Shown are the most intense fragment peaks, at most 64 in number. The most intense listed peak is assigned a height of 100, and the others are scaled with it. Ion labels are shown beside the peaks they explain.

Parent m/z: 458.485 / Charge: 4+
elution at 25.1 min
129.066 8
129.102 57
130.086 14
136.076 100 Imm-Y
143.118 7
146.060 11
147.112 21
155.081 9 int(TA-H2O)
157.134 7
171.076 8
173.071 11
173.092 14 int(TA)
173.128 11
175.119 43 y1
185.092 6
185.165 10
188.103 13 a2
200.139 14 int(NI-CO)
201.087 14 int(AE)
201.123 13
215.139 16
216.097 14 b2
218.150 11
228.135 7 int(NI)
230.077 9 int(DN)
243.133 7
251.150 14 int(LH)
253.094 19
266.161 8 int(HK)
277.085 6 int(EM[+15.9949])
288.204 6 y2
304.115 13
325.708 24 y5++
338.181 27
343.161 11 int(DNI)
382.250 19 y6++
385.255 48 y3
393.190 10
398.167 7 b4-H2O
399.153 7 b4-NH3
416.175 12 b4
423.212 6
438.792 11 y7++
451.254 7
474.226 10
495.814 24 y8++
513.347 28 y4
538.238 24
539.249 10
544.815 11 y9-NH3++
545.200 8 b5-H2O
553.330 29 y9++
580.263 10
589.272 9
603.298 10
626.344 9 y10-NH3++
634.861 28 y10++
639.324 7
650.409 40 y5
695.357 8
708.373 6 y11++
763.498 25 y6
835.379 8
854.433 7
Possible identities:
  NTAEM[+15.9949]YDNILHKPLR, 0.99
Calculated monoisotopic mass: 1829.9094 Da | Bonds covered: 12 of 14 | Order not fixed by the main ion series: N1-T2, A3-E4

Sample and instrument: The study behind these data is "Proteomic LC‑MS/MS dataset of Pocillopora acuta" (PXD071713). The origin of the sample is Pocillopora acuta. Sample conditions: material: whole larvae (pool of 10); time: stage 4 settler. For digestion, trypsin was used. The mass spectrometer used was Q Exactive HF, with HCD as the fragmentation method.